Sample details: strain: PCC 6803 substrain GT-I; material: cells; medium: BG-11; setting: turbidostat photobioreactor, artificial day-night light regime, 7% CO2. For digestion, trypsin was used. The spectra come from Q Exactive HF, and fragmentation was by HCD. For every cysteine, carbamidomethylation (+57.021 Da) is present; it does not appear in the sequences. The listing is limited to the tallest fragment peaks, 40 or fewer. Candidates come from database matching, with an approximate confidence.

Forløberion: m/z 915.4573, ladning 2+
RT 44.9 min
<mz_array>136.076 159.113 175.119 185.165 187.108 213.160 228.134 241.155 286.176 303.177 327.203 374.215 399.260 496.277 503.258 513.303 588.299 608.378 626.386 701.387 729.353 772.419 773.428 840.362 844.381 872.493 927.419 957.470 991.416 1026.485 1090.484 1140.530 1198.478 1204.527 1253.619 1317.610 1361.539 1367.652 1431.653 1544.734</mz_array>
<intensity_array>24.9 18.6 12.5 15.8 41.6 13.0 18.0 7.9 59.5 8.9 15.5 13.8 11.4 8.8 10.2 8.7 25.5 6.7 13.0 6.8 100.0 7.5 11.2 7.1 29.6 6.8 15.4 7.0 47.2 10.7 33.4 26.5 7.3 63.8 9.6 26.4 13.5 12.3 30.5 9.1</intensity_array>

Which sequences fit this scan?
1. SVVLNLNVM[Oxidation]DPEEAQR (confidence 99%)

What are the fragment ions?
159.113 (a2); 175.119 (y1); 185.165 (VL-CO internal); 187.108 (b2); 213.160 (VL internal); 228.134 (LN internal); 286.176 (b3); 303.177 (y2); 327.203 (VLN internal); 374.215 (y3); 399.260 (b4); 496.277 (b5-NH3); 503.258 (y4); 513.303 (b5); 608.378 (b6-H2O); 626.386 (b6); 729.353 (y6); 844.381 (y7); 927.419 (y8-CH4SO); 991.416 (y8); 1026.485 (y9-CH4SO); 1090.484 (y9); 1140.530 (y10-CH4SO); 1204.527 (y10); 1253.619 (y11-CH4SO); 1317.610 (y11); 1367.652 (y12-CH4SO); 1431.653 (y12); 1544.734 (y13)

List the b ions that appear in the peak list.
b2, b3, b4, b5 and b6.

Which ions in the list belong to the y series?
y1, y2, y3, y4, y6, y7, y8, y9, y10, y11, y12 and y13.

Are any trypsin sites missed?
No, none.